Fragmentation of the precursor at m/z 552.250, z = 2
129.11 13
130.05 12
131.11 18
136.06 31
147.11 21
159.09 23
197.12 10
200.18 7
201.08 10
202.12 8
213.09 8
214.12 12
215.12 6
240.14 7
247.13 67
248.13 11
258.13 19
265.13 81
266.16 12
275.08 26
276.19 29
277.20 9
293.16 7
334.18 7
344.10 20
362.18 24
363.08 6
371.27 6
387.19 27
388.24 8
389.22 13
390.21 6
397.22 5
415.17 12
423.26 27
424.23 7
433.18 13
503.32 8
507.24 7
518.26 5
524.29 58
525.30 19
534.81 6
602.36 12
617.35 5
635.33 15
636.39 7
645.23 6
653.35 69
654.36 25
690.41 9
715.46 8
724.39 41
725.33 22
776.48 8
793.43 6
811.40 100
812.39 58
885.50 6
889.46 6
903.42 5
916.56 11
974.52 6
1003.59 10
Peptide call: EYSAETFEK
Confidence: near certain, 99%
Lower-ranked matches: none in contention
Elemental formula: C49H70N10O19
Calculated monoisotopic mass: 1102.4819 Da
Intensity explained: 63%
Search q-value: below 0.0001
Protein match: Alkyl hydroperoxide reductase/ Thiol specific antioxidant/ Mal allergen (Nmar_1252, A9A1G9)
Residues: 173-181
Observed mass: 1102.485 Da
Annotated peaks:
129.11 → y1-H2O
136.06 → imm Y
147.11 → y1
258.13 → y2-H2O
265.13 → a2
275.08 → b2-H2O
276.19 → y2
293.16 → b2
362.18 → b3-H2O
363.08 → b3-H2O isotope
397.22 → y7-H2O²⁺
423.26 → y3
424.23 → y3 isotope
433.18 → b4-H2O
507.24 → y4-NH3
524.29 → y4
525.30 → y4 isotope
635.33 → y5-H2O
653.35 → y5
654.36 → y5 isotope
724.39 → y6
725.33 → y6 isotope
793.43 → y7-H2O
811.40 → y7
812.39 → y7 isotope
974.52 → y8

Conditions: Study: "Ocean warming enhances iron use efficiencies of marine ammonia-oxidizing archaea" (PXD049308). The sample was sourced from Nitrosopumilus maritimus SCM1. Conditions of this sample: strain: SCM1; material: whole cells; medium: trace metal clean medium with 1 mM ammonia. Proteolytic enzyme: trypsin. Mass spectrometer: Orbitrap Fusion. Fragments were measured at unit resolution, so match them within 0.5 m/z.